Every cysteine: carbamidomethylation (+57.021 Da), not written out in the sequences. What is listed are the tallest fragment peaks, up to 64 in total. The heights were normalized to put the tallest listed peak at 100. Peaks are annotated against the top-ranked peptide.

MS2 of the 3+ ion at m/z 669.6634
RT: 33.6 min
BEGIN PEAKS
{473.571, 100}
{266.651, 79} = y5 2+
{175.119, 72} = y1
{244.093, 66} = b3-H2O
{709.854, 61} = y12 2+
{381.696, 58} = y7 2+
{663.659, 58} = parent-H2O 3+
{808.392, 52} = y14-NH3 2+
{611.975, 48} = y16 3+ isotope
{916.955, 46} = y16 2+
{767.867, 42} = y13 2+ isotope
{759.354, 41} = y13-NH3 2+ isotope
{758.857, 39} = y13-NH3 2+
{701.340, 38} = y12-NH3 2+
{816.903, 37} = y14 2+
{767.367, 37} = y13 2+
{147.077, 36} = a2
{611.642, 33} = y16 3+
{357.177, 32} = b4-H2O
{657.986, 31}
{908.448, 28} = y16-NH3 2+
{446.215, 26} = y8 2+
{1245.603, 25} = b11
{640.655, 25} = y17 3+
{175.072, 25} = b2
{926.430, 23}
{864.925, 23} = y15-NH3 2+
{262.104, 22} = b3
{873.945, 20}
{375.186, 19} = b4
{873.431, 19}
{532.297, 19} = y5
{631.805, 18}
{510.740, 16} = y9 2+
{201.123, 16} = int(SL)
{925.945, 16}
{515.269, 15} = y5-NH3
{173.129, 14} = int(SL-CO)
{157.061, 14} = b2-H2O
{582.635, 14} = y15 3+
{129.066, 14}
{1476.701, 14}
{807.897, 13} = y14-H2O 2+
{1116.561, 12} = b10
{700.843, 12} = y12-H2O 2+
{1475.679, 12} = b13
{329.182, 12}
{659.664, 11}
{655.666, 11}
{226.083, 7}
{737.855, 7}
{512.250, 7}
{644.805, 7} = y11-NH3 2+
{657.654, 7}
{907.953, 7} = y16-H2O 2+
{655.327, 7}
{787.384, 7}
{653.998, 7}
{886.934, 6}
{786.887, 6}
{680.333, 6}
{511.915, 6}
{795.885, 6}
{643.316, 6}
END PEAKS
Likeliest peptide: SSSLVDIREEETEGGSRR
P(correct): 0.99
Modifications: none
Monoisotopic mass: 2005.9665 Da
Precursor error: +0.9 ppm
Cleavages seen: 11 of 17
Organism: Homo sapiens
Measured neutral mass: 2005.968 Da

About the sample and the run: Taxon: Homo sapiens. The protease used was trypsin. The fragments were produced by HCD.